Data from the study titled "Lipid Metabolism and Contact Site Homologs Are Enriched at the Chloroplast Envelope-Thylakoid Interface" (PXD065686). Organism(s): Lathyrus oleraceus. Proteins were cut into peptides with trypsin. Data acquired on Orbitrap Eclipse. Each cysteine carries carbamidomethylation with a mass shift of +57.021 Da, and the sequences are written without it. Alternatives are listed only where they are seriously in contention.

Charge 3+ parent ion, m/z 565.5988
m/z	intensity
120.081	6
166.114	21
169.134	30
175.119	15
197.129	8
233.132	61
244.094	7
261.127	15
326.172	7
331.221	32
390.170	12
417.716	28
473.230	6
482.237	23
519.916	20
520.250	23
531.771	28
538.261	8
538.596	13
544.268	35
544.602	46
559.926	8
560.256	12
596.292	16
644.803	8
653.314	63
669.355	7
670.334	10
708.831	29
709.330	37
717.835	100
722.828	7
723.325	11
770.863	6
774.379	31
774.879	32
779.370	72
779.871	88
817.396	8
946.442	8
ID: M[+15.9949]LENEVEFGSPDRR (very strong)
Mods: oxidation on M1; Chemical formula: C70H111N21O26S; Calculated mass: 1693.7730 Da; Error: +0.9 ppm; Cleavages seen: 9 of 13; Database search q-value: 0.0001; Neutral mass: 1693.775 Da
Assigned peaks: 120.081 -> immonium F | 166.114 -> y2^2+ | 175.119 -> y1 | 197.129 -> b2-64 | 233.132 -> a2 | 244.094 -> internal-EN | 261.127 -> b2 | 326.172 -> b3-64 | 331.221 -> y2 | 390.170 -> b3 | 417.716 -> y7^2+ | 473.230 -> y8-18^2+ | 482.237 -> y8^2+ | 531.771 -> y9^2+ | 544.268 -> parent-64^3+ | 544.602 -> parent-64^3+ 13C | 559.926 -> parent-17^3+ | 560.256 -> parent-17^3+ 13C | 596.292 -> y10^2+ | 644.803 -> y11-17^2+ | 653.314 -> y11^2+ | 670.334 -> y6-17 | 708.831 -> y12-18^2+ | 709.330 -> y12-18^2+ 13C | 717.835 -> y12^2+ | 774.379 -> y13^2+ | 774.879 -> y13^2+ 13C | 817.396 -> y7-17 | 946.442 -> y8-17